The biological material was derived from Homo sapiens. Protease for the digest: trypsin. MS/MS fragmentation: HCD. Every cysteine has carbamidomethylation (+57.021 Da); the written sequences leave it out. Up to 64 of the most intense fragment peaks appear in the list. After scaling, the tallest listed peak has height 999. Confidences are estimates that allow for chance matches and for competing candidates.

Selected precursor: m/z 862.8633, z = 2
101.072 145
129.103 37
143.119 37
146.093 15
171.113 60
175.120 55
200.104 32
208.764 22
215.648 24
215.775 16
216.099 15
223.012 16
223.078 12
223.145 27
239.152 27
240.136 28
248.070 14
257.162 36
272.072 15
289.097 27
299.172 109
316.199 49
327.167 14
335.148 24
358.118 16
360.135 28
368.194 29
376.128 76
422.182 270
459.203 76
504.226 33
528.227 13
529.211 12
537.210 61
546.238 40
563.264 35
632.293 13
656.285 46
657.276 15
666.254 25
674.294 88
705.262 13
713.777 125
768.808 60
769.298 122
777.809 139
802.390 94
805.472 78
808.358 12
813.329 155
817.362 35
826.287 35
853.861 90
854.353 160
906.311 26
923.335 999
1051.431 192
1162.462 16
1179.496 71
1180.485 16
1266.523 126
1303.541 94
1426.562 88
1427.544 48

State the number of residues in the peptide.
Residue count: 14.

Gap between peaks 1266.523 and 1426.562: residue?
Gap: 160.039 | Match: cysteine (C) with carbamidomethylation | Residue mass: 160.031

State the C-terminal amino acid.
Residue: arginine (R).

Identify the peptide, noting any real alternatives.
VAQCSQKPCEDSCR
Reliability: 99%
Other possibilities: none found

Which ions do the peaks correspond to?
- y1, 175.120
- y2, 335.148
- y3, 422.182
- y4, 537.210
- y5, 666.254
- y6, 826.287
- y7, 923.335
- y8, 1051.431
- y9, 1179.496
- y10, 1266.523
- y11, 1426.562
- y11++, 713.777
- y12++, 777.809
- y13++, 813.329
- b2, 171.113
- b3, 299.172
- b4, 459.203
- b5, 546.238
- b6, 674.294
- b7, 802.390
- b11, 1303.541
- y7-NH3, 906.311
- y9-NH3, 1162.462
- y11-NH3++, 705.262
- y12-H2O++, 768.808
- y12-NH3++, 769.298
- b5-H2O, 528.227
- b5-NH3, 529.211
- b6-H2O, 656.285
- b6-NH3, 657.276
- a2, 143.119
- precursor-H2O++, 853.861
- precursor-NH3++, 854.353
- internal AQ, 200.104
- internal SQ, 216.099
- internal CS, 248.070
- internal QK, 257.162
- internal QC, 289.097
- internal QCS-H2O, 358.118
- internal AQC, 360.135
- internal QCS, 376.128
- internal CSQK, 504.226
- imm Q, 101.072

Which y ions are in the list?
y1, y2, y3, y4, y5, y6, y7, y8, y9, y10, y11, y12 and y13.